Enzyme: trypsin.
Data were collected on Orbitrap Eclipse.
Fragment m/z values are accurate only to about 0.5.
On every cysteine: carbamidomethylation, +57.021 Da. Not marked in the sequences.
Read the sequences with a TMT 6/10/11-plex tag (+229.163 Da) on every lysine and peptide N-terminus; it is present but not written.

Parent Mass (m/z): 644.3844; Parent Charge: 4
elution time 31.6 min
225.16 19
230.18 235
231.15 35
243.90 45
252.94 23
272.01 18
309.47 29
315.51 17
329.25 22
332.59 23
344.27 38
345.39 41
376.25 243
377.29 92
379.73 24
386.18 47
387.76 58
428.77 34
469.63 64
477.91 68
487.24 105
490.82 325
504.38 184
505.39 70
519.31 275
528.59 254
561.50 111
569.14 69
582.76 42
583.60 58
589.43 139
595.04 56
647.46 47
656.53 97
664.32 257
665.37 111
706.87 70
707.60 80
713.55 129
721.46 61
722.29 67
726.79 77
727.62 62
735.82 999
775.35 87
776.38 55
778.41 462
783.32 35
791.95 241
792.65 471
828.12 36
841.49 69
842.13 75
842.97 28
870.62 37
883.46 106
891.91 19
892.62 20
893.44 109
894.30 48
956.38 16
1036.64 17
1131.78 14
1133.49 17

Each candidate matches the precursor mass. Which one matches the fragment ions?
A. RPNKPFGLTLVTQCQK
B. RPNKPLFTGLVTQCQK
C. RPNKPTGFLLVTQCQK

Answer: B

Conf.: almost certain, 99%
What each peak is:
| m/z | ion |
|---|---|
| 376.25 | y1+ +K |
| 504.38 | y2+ +Q |
| 664.32 | y3+ +C |
| 893.44 | y5+ +TQ |
| 386.18 | b1+ +R |
| 477.91 | b4++ +PNK |
| 656.53 | b7++ +PLF |
| 706.87 | b8++ +T |
| 735.82 | b9++ +G |
| 490.82 | b9+++ |
| 791.95 | b10++ +L |
| 528.59 | b10+++ |
| 841.49 | b11++ +V |
| 561.50 | b11+++ |
| 487.24 | y2-NH3+ |
| 775.35 | y4-NH3+ |
| 883.46 | b12-H2O++ or b12-NH3++ |
| 505.39 | y2+ iso1 |
| 665.37 | y3+ iso1 |
| 776.38 | y4-NH3+ iso1 |
| 894.30 | y5+ iso1 |